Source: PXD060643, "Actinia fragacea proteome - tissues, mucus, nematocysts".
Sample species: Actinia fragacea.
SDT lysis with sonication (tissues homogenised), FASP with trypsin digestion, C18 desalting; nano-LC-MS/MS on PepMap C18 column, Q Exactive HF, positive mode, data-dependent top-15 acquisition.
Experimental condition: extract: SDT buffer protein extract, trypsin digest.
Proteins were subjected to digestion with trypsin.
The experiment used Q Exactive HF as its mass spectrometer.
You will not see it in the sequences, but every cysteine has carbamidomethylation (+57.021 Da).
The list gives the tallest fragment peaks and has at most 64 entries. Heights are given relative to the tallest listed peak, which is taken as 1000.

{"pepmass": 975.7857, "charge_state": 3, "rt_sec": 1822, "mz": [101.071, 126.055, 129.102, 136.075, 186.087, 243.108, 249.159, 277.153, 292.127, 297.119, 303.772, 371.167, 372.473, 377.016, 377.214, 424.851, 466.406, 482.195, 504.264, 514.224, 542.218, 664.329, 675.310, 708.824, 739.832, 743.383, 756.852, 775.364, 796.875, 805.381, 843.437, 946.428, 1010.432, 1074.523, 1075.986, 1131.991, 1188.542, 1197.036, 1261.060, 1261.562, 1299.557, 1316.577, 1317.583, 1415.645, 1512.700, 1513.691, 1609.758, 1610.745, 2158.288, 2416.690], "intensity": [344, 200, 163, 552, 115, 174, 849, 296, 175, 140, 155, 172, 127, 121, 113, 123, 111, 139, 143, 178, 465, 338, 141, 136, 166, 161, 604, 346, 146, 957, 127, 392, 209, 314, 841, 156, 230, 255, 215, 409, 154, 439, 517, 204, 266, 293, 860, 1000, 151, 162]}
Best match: LYQGAGGQP[Oxidation]GGEGGAPPPEDKPTEDKDEL (prob. 0.35); alternatively something else (prob. 0.65)
Measured neutral mass: 2924.335 Da
Peak labels: 101.071 imm Q, 136.075 imm Y, 186.087 internal QG, 243.108 internal GGQ, 249.159 a2, 277.153 b2, 292.127 internal YQ, 377.214 a3, 504.264 y4, 664.329 internal PPPEDK, 756.852 y13(2+), 775.364 b8, 796.875 y14-NH3(2+), 805.381 y14(2+), 946.428 y8, 1074.523 y9, 1075.986 y21(2+), 1197.036 y24(2+), 1261.060 y26(2+), 1261.562 y26(2+) isotope, 1299.557 b15-NH3, 1316.577 b15, 1317.583 b15 isotope, 1415.645 y12, 1512.700 y13, 1513.691 y13 isotope, 1609.758 y14